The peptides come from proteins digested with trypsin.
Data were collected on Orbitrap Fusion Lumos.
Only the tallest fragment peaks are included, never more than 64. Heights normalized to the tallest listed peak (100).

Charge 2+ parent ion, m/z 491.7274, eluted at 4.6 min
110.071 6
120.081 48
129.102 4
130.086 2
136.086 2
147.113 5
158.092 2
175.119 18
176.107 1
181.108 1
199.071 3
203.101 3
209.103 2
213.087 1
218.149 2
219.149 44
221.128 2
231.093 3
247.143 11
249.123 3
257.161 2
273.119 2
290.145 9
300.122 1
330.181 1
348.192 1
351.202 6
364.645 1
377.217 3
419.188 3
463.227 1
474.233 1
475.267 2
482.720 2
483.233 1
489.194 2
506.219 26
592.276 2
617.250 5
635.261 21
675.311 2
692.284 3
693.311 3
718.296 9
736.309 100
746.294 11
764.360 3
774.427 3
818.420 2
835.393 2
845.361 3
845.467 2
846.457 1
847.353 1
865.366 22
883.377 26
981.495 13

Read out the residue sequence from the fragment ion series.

For the precursor at m/z 491.7274 in charge state 2+, the neutral mass is 981.440 Da.

Here is the y series, read from the C-terminus and starting from water plus a proton (19.018):
y1 175.119: +156.101 = R
y2 290.145: +115.026 = D
y3 419.188: +129.043 = E
y4 506.219: +87.031 = S
y5 635.261: +129.042 = E
y6 736.309: +101.048 = T
y7 883.377: +147.068 = F
The gap from the last y ion to the whole peptide (MH+) is 99.07, which corresponds to V

b series from the N-terminal end, starting value H+ (1.007):
b2 247.143: +246.136 = a gap, perhaps F + V
b3 348.192: +101.049 = T
b ion 693.311: +345.119 = an unresolved gap
Last b ion to MH+ minus water: 271.13 = a gap, perhaps D + R

Matched to VFTESEDR, 981.440 Da calc.

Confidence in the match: 99%
Labelled peaks:
mz,ion
120.081,imm F
158.092,y1-NH3
175.119,y1
219.149,a2
221.128,int FT-CO
247.143,b2
249.123,int FT
273.119,y2-NH3
290.145,y2
330.181,b3-H2O
348.192,b3
419.188,y3
482.720,p-H2O(2+)
489.194,y4-NH3
506.219,y4
617.250,y5-H2O
635.261,y5
693.311,b6
718.296,y6-H2O
736.309,y6
865.366,y7-H2O
883.377,y7